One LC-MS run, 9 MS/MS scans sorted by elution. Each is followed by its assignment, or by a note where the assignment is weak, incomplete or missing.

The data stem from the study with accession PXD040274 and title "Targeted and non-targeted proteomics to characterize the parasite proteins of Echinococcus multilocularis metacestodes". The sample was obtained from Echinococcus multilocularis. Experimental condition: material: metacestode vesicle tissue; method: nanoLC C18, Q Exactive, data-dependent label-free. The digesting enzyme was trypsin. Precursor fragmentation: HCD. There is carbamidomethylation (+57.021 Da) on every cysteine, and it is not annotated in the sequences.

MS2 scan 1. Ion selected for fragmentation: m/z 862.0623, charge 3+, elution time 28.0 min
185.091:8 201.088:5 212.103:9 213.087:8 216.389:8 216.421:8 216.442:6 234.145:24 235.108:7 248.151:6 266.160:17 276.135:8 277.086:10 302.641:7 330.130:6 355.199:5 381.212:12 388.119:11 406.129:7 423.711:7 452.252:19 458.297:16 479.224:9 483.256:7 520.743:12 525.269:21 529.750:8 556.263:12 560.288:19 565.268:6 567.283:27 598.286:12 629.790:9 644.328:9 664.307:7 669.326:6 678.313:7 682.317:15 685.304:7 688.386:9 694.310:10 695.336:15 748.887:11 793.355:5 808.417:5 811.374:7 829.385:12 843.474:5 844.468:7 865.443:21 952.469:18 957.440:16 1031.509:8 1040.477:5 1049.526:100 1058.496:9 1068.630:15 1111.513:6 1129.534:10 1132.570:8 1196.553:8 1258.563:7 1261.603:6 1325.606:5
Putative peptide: HKTEADFQTAEEM(+15.99)PSGLQDAFSK at M+1
Confidence in the match: near certain, 99%
Theoretical neutral mass: 2582.1595 Da | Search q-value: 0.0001 | Protein's organism: Echinococcus multilocularis | Measured neutral mass: 2583.165 Da (M+1 peak)
Peak annotations:
y2: 234.145
y3: 381.212
y4: 452.252
y6: 695.336
y7: 808.417
y8: 865.443
y9: 952.469
y10: 1049.526
y10^2+: 525.269
y11: 1196.553
y12: 1325.606
b2: 266.160
b5: 567.283
b6: 682.317
b7: 829.385
b8: 957.440
b8^2+: 479.224
b9: 1058.496
b9^2+: 529.750
b10: 1129.534
b10^2+: 565.268
b11: 1258.563
b11^2+: 629.790
b12^2+: 694.310
y6-NH3: 678.313
y10-H2O: 1031.509
y11-CH4SO: 1132.570
y12-CH4SO: 1261.603
b2-H2O: 248.151
b6-H2O: 664.307
b7-H2O: 811.374
b9-H2O: 1040.477
b9-H2O^2+: 520.743
b10-H2O: 1111.513
b10-H2O^2+: 556.263
b12-H2O^2+: 685.304
internal-PS: 185.091
internal-EA: 201.088
internal-FS: 235.108
internal-FQ: 276.135
internal-EM(+15.99): 277.086
internal-AEE: 330.130
internal-PSGL: 355.199
internal-EEM(+15.99)-H2O: 388.119
internal-EEM(+15.99): 406.129
internal-PSGLQ: 483.256
internal-PSGLQD: 598.286

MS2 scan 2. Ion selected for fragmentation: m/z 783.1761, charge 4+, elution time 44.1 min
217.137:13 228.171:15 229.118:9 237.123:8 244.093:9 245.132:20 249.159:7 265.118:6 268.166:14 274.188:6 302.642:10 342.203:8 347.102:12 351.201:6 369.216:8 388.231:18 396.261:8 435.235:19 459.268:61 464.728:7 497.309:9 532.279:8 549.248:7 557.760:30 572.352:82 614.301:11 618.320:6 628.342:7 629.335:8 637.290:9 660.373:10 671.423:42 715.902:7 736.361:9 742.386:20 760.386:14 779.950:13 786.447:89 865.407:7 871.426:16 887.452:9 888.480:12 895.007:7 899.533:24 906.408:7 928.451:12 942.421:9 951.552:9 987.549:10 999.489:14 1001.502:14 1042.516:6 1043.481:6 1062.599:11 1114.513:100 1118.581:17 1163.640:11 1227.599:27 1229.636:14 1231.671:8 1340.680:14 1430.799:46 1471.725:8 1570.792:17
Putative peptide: TAIRDANEGADIIMVKPGITYLDVIANVR at M+1
Confidence in the match: near certain, 99%
Theoretical neutral mass: 3127.6700 Da | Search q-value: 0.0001 | Protein's organism: Echinococcus multilocularis | Measured neutral mass: 3128.675 Da (M+1 peak)
Peak annotations:
y2: 274.188
y3: 388.231
y4: 459.268
y5: 572.352
y6: 671.423
y7: 786.447
y8: 899.533
y9: 1062.599
y10: 1163.640
y13: 1430.799
y13^2+: 715.902
y14^2+: 779.950
y16^2+: 895.007
y17^2+: 951.552
b6: 628.342
b7: 742.386
b8: 871.426
b9: 928.451
b9^2+: 464.728
b10: 999.489
b11: 1114.513
b11^2+: 557.760
b12: 1227.599
b12^2+: 614.301
b13: 1340.680
b14: 1471.725
b14^2+: 736.361
b15: 1570.792
b18^3+: 618.320
b23^2+: 1229.636
b3-H2O: 268.166
b11-NH3^2+: 549.248
internal-IM-CO: 217.137
internal-VK: 228.171
internal-DI: 229.118
internal-TY-CO: 237.123
internal-NE: 244.093
internal-IM: 245.132
internal-TY: 265.118
internal-DII: 342.203
internal-PGIT: 369.216
internal-KPGI: 396.261
internal-PGITY: 532.279

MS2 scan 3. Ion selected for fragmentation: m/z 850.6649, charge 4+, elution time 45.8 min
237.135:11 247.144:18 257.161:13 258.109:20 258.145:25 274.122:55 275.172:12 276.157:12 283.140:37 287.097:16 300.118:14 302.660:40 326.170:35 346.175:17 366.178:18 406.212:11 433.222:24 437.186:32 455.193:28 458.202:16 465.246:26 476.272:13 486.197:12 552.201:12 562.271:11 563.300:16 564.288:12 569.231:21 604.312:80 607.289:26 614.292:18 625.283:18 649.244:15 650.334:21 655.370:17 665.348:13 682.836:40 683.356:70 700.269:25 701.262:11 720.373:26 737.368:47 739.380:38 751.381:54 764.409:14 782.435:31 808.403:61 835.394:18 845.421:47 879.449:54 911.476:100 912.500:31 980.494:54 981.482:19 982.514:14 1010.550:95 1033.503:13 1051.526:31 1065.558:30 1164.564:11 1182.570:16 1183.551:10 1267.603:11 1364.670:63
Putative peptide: VFWIHVEVPGQGDNMPDLPSDWKFPTMQK at M+1
Confidence in the match: very likely, 95%
Theoretical neutral mass: 3397.6264 Da | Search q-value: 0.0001 | Protein's organism: Echinococcus multilocularis | Measured neutral mass: 3398.630 Da (M+1 peak)
Peak annotations:
y2: 275.172
y3: 406.212
y5: 604.312
y5^2+: 302.660
y6: 751.381
y8: 1065.558
y10: 1267.603
y11: 1364.670
y11^2+: 682.836
y12^2+: 739.380
y14^2+: 845.421
b2: 247.144
b3: 433.222
b6: 782.435
b7: 911.476
b8: 1010.550
y2-H2O: 257.161
y2-NH3: 258.145
b5-H2O: 665.348
internal-HV: 237.135
internal-PGQ: 283.140
internal-GDN: 287.097
internal-PSD: 300.118
internal-EVP: 326.170
internal-FPT: 346.175
internal-HVE: 366.178
internal-HVEV: 465.246
internal-PSDW: 486.197
internal-PGQGDN: 569.231
internal-PSDWK: 614.292
internal-PDLPSD: 625.283

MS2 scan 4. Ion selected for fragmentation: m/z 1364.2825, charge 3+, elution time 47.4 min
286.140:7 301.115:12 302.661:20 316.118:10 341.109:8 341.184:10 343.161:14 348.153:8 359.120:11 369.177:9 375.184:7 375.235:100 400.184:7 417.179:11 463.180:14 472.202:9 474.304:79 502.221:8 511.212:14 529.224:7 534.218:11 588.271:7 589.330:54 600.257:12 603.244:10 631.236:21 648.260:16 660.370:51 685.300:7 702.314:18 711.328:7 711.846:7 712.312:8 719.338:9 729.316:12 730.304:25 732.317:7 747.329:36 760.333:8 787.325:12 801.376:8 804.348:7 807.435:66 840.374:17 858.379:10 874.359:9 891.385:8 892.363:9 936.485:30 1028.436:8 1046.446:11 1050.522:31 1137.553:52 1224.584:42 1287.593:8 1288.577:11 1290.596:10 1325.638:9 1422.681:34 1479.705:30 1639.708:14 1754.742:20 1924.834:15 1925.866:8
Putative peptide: FAEDANVGSATIESGIEDNLMGLDCGPTSSNEFADVISR at M+2
Confidence in the match: likely, 70%
Next best: FAEDANVGSATIESGIEDN(+0.98)LMGLDCGPTSSNEFADVISR at M+1, long shot, 30%
A deamidated peptide is hard to tell from a heavier isotope of the unmodified one.
Protein's organism: Echinococcus multilocularis | Measured neutral mass: 4089.826 Da (M+2 peak)
Peak annotations under the best match:
y3: 375.235
y4: 474.304
y5: 589.330
y6: 660.370
y7: 807.435
y8: 936.485
y9: 1050.522
y10: 1137.553
y11: 1224.584
y12: 1325.638
y13: 1422.681
y13^2+: 711.846
y14: 1479.705
y16: 1754.742
b3: 348.153
b4: 463.180
b5: 534.218
b6: 648.260
b7: 747.329
b8: 804.348
b9: 891.385
b6-NH3: 631.236
b7-H2O: 729.316
b7-NH3: 730.304
b8-NH3: 787.325
b9-NH3: 874.359
b11-NH3: 1046.446
b13-H2O: 1287.593
b13-NH3: 1288.577
a7: 719.338
internal-GLD: 286.140
internal-DAN: 301.115
internal-EDN-H2O: 341.109
internal-DNL: 343.161
internal-EDN: 359.120
internal-DANV: 400.184
internal-MGLD: 417.179
internal-IEDN: 472.202

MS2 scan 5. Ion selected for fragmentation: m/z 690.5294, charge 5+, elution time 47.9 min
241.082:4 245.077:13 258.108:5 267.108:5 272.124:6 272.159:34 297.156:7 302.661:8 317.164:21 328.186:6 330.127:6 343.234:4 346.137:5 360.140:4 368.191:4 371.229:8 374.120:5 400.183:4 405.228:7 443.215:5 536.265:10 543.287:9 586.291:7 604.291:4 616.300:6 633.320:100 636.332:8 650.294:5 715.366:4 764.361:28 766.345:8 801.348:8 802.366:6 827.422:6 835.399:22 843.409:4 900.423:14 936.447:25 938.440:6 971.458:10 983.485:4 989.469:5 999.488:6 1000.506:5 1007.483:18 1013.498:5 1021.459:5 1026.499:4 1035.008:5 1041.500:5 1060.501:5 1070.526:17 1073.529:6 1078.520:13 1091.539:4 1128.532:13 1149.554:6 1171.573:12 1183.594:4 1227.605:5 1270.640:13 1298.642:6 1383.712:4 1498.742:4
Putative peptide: SLAVSDVYHQAVIDVDEEGAEAAAATAMPMMVR at M+1
Confidence in the match: very likely, 90%
Theoretical neutral mass: 3446.6156 Da | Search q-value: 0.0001 | Measured neutral mass: 3447.611 Da (M+1 peak)
Peak annotations:
y3: 405.228
y4: 536.265
y5: 633.320
y5^2+: 317.164
y6: 764.361
y7: 835.399
y8: 936.447
y9: 1007.483
y10: 1078.520
y11: 1149.554
b3: 272.159
b4: 371.229
b11: 1171.573
b11^2+: 586.291
b12: 1270.640
b14: 1498.742
y5-NH3: 616.300
y9-H2O: 989.469
y10-H2O: 1060.501
a4: 343.234
internal-DE: 245.077
internal-EGA: 258.108
internal-AEA: 272.124
internal-VID: 328.186
internal-DVD: 330.127
internal-MPM: 360.140
internal-DEE: 374.120
internal-IDVD: 443.215

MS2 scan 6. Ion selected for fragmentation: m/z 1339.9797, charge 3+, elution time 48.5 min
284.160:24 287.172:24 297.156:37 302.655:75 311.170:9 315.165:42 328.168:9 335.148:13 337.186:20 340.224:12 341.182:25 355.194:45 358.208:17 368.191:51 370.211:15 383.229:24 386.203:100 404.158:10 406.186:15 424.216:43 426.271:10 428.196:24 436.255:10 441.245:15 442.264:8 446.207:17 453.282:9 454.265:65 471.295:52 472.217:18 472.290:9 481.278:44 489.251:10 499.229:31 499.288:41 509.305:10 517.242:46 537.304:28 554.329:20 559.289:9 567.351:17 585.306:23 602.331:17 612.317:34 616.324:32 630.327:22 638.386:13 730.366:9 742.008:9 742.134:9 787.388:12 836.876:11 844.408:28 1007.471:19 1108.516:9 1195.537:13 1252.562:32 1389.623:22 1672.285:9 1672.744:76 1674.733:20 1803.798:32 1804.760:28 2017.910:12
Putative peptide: ALSGGLMPVSAVLAN(+0.98)DEIM(+15.99)LTIMPGEHGSTYGGNPLACR at M+1
Confidence in the match: likely, 75%
Next best: ALSGGLMPVSAVLANDEIM(+15.99)LTIMPGEHGSTYGGNPLACR at M+2, long shot, 10%
A deamidated peptide is hard to tell from a heavier isotope of the unmodified one.
Protein's organism: Echinococcus multilocularis | Measured neutral mass: 4016.917 Da (M+1 peak)
Peak annotations under the best match:
y2: 335.148
y3: 406.186
y5: 616.324
y6: 730.366
y7: 787.388
y8: 844.408
y9: 1007.471
y10: 1108.516
y11: 1195.537
y12: 1252.562
y13: 1389.623
y16: 1672.744
y16^2+: 836.876
y17: 1803.798
y19: 2017.910
b5: 386.203
b6: 499.288
b7: 630.327
b4-H2O: 311.170
b5-H2O: 368.191
b6-H2O: 481.278
b7-H2O: 612.317
a5: 358.208
a6: 471.295
a7: 602.331
internal-PVS: 284.160
internal-LSGG: 315.165
internal-MPV: 328.168
internal-PVSA: 355.194
internal-PVSAV: 454.265
internal-PVSAVL: 567.351

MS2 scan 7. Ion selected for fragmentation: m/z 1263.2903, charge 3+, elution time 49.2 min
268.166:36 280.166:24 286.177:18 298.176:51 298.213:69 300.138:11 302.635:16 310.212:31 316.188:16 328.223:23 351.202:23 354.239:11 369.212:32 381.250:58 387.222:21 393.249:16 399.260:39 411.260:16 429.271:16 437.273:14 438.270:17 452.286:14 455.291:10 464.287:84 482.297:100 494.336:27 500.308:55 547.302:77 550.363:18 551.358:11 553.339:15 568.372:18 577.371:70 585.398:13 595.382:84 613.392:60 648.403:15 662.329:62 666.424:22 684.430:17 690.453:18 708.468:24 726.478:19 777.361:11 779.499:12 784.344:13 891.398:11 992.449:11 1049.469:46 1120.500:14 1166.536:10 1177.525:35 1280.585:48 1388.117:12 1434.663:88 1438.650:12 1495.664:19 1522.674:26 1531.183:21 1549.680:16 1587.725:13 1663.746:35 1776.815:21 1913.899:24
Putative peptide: ALLTTLLANTNTPMAFAEHLNDGLSGAGTNDDQLMR at M+1
Confidence in the match: near certain, 99%
Theoretical neutral mass: 3785.8353 Da | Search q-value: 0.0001 | Protein's organism: Echinococcus multilocularis | Measured neutral mass: 3786.849 Da (M+1 peak)
Peak annotations:
y4: 547.302
y5: 662.329
y6: 777.361
y7: 891.398
y8: 992.449
y9: 1049.469
y10: 1120.500
y11: 1177.525
y14: 1434.663
y15: 1549.680
y16: 1663.746
y17: 1776.815
y18: 1913.899
y22^2+: 1166.536
y24^2+: 1280.585
y26^2+: 1388.117
y27^2+: 1438.650
y28^2+: 1495.664
y29^2+: 1531.183
y30^2+: 1587.725
b3: 298.213
b4: 399.260
b5: 500.308
b6: 613.392
b7: 726.478
y29-NH3^2+: 1522.674
b4-H2O: 381.250
b5-H2O: 482.297
b6-H2O: 595.382
b7-H2O: 708.468
b8-H2O: 779.499
a6: 585.398
internal-LTT-H2O: 298.176
internal-PMA: 300.138
internal-LLT-H2O: 310.212
internal-LTT: 316.188
internal-LLT: 328.223
internal-LLTT: 429.271

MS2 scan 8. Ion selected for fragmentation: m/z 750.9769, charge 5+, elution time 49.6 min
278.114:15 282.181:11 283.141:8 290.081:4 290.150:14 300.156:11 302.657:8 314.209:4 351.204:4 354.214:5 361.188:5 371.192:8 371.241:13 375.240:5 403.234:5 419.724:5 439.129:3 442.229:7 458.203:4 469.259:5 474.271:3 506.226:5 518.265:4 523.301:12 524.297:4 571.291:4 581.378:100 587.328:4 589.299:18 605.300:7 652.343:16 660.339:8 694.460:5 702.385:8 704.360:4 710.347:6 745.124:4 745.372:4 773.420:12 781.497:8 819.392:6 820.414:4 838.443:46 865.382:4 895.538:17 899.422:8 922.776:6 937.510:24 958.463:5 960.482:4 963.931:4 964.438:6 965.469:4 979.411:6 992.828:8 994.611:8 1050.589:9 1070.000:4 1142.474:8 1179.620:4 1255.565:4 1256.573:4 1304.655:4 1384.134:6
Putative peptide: FAAIADLAPLASLENLSHLEMSDCELVSVEGYRK at M+2
Confidence in the match: toss-up, 60%
Next best: FAAIADLAPLASLEN(+0.98)LSHLEMSDCELVSVEGYRK at M+1, long shot, 30%
A deamidated peptide is hard to tell from a heavier isotope of the unmodified one.
Protein's organism: Echinococcus multilocularis | Measured neutral mass: 3749.848 Da (M+2 peak)
Peak annotations under the best match:
y4: 523.301
y5: 652.343
y7: 838.443
y7^2+: 419.724
y8: 937.510
y8^2+: 469.259
y9: 1050.589
y18^2+: 1070.000
y24^3+: 922.776
y25^3+: 960.482
y26^3+: 992.828
b3: 290.150
b4: 403.234
b5: 474.271
b6: 589.299
b7: 702.385
b8: 773.420
b6-H2O: 571.291
a4: 375.240
internal-LAP: 282.181
internal-IAD: 300.156
internal-AIAD: 371.192

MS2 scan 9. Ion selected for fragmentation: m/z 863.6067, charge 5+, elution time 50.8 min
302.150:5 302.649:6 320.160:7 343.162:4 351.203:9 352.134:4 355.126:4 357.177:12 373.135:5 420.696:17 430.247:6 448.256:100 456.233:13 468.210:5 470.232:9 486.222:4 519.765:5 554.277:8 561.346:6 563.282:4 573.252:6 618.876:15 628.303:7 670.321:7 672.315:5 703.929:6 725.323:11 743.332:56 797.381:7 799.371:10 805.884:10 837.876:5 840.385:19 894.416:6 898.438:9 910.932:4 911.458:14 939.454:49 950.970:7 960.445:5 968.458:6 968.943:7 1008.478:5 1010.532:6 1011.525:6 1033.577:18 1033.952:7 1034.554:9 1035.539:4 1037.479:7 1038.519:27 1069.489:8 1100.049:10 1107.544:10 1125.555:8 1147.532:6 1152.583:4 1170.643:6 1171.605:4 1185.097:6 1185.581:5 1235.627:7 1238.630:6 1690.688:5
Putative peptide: AGIRDDDPVVSLENELMYGVAMDTSDEAM(+15.99)HPDFLIPFGK at M+3
Confidence in the match: likely, 65%
Next best: AGIRDDDPVVSLENELMYGVAM(+15.99)DTSDEAMHPDFLIPFGK at M+3, long shot, 20%
Localization is not certain.
Protein's organism: Echinococcus multilocularis | Measured neutral mass: 4312.997 Da (M+3 peak)
Peak annotations under the best match:
y3: 351.203
y4: 448.256
y5: 561.346
y9: 1033.577
y10: 1170.643
y16^2+: 910.932
y17^2+: 968.458
y18^2+: 1033.952
y19^2+: 1069.489
y21^2+: 1147.532
b6: 628.303
b7: 743.332
b8: 840.385
b8^2+: 420.696
b9: 939.454
b9^2+: 470.232
b10: 1038.519
b10^2+: 519.765
b11: 1125.555
b11^2+: 563.282
b12: 1238.630
b15^2+: 805.884
y4-H2O: 430.247
y19-CH4SO^2+: 1037.479
b7-H2O: 725.323
b11-H2O: 1107.544
b11-H2O^2+: 554.277
b15-NH3^2+: 797.381
a9: 911.458
a10: 1010.532
internal-PFG: 302.150
internal-YGV: 320.160
internal-MYG: 352.134
internal-ENE-H2O: 355.126
internal-LEN: 357.177
internal-ENE: 373.135
internal-LENE: 486.222